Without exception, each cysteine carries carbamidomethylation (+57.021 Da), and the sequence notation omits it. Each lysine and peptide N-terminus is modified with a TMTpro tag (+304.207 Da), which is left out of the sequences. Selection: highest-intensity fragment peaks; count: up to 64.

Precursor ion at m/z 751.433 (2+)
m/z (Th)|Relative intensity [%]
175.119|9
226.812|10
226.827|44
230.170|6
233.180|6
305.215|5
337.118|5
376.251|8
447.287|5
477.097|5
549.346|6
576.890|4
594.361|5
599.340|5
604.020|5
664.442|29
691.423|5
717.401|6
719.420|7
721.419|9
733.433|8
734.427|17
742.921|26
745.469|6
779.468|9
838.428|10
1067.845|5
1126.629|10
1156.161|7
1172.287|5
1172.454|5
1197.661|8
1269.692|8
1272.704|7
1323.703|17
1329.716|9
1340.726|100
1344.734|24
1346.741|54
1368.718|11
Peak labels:
ion	m/z
y1	175.119
y3	664.442
y4	779.468
y7	1126.629
b1	376.251
b2	447.287
b3	594.361
b5	838.428
parent-17^2+	742.921
cleaved tag	305.215
Candidates:
- AAFEDKGR 99%
Mods: only the fixed ones
Calculated monoisotopic mass: 1500.8546 Da
Share of listed intensity explained: 22%
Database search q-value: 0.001

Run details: Proteins were cut into peptides with trypsin. Spectra from Orbitrap Fusion Lumos.